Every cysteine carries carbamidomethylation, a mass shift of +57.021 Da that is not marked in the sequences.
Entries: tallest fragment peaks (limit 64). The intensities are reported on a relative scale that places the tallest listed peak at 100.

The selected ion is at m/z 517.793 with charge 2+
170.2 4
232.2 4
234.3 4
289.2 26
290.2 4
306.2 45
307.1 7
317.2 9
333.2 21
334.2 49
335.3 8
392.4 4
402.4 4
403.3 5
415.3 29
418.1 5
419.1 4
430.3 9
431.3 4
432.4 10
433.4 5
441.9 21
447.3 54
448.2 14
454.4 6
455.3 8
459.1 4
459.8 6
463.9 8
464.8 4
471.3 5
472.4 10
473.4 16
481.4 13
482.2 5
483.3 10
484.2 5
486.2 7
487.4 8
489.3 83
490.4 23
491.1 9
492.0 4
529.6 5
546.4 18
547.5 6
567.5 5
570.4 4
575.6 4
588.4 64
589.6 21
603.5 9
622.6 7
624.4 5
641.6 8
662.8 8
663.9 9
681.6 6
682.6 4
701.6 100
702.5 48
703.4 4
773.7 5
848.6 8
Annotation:
* 333.2 = y3 +ASR
* 432.4 = y4 +V
* 489.3 = y5 +G
* 588.4 = y6 +V
* 701.6 = y7 +L
* 848.6 = y8 +F
* 334.2 = b2 +WF
* 447.3 = b3 +L
* 546.4 = b4 +V
* 603.5 = b5 +G
* 415.3 = y4-NH3
* 471.3 = y5-H2O
* 570.4 = y6-H2O
* 317.2 = b2-NH3
* 430.3 = b3-NH3
* 306.2 = a2
* 448.2 = b3+i
* 490.4 = y5+i
* 547.5 = b4+i
* 589.6 = y6+i
Ranking:
1. WFLVGVASR, secure
Calculated mass: 1033.5709 Da; Explained intensity: 62%; From protein: Complement C8 gamma chain (C8G, A0A8V1A8R6); Residues: 49-57; Organism: Gallus gallus

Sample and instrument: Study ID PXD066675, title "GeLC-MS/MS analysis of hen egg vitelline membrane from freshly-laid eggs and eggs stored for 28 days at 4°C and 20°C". Sample: Gallus gallus. Recorded for this sample: strain: Lohmann Tradition laying hens; material: egg vitelline membrane; time: 28 days storage; treatment: storage at 4 °C. Peptides were produced with trypsin as the protease. The mass spectrometer was LTQ Orbitrap Velos. Low-resolution MS/MS; allow 0.5 m/z on fragment masses.